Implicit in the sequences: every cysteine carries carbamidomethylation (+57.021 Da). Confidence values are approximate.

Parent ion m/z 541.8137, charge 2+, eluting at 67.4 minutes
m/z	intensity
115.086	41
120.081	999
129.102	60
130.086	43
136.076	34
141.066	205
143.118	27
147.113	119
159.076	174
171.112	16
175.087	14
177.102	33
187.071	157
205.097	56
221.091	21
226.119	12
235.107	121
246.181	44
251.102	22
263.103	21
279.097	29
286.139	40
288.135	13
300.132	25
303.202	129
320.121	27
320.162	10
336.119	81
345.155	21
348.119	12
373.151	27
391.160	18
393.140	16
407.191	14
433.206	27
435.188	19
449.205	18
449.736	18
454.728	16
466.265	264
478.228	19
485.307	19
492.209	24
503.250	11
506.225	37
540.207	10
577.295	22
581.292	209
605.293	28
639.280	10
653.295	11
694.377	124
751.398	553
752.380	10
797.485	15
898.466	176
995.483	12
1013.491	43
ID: DAVGALAPQLK
Confidence: 90%
Close rivals: n/a
PTMs: none; Molecular formula: C48H83N13O15; Theoretical neutral mass: 1081.6132 Da; Share of listed intensity explained: 14%; Backbone bonds with an ion: 4 of 10; Order taken from the database: D1-A2, G4-A7, P8-L10
Peak identities:
- 147.113: y1
- 485.307: y4
- 797.485: y8
- 187.071: b2
- 286.139: b3
- 129.102: y1-H2O
- 130.086: y1-NH3
- 159.076: a2
Likely also present: ADFGIDYGVK (2+, m/z 542.77): y2 246.181, y3 303.202, b4 391.160, y4 466.265, y5 581.292, y6 694.377, y7 751.398, y8 898.466, y9 1013.491

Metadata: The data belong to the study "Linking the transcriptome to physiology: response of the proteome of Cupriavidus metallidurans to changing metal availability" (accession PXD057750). This sample is of Cupriavidus metallidurans CH34 origin. Experimental condition: medium: Tris-buffered mineral salt medium with sodium gluconate. The proteins had been digested by trypsin. Fragmentation by HCD; spectra measured on Orbitrap Exploris 480.